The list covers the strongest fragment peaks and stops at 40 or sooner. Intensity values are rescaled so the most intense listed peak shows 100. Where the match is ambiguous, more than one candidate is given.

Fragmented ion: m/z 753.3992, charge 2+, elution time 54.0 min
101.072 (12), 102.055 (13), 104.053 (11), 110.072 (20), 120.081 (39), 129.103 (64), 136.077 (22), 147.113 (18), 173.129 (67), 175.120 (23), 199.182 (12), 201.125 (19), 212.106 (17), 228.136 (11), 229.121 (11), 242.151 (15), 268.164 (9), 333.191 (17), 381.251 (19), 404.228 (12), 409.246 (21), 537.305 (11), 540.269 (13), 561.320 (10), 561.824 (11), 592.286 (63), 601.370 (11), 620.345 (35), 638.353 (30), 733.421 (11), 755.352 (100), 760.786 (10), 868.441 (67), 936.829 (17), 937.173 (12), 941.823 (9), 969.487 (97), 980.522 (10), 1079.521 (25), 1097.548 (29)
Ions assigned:
ion	m/z
y1	175.120
y3	333.191
y4	404.228
y6	592.286
y7	755.352
y8	868.441
y9	969.487
y10	1097.548
b4	409.246
b5	537.305
b6	638.353
y10-H2O++	540.269
b6-H2O	620.345
b7-H2O	733.421
a3	268.164
a4	381.251
int(LQ)	242.151
imm Q	101.072
imm M	104.053
imm Y	136.077
Match: (-17.03)-QALLQTLYGMASAR - 0.99
PTMs: cyclisation to pyroglutamate on the N-terminus | Mass error: +8.7 ppm | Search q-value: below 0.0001 | Order not shown by the fragments: Q1-L4, G9-M10, S12-A13

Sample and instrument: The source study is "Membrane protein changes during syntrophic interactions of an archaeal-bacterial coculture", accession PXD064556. The study covers Nitratidesulfovibrio vulgaris str. Hildenborough and Methanococcus maripaludis S2. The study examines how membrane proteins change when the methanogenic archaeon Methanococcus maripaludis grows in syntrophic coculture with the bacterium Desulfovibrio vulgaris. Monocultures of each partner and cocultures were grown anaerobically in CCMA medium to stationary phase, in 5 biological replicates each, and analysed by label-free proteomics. Experimental condition: material: whole cells; medium: CCMA medium, anaerobic, 37 °C; time: stationary phase. Digest: trypsin. MS/MS on Orbitrap Exploris 480, fragmentation by HCD.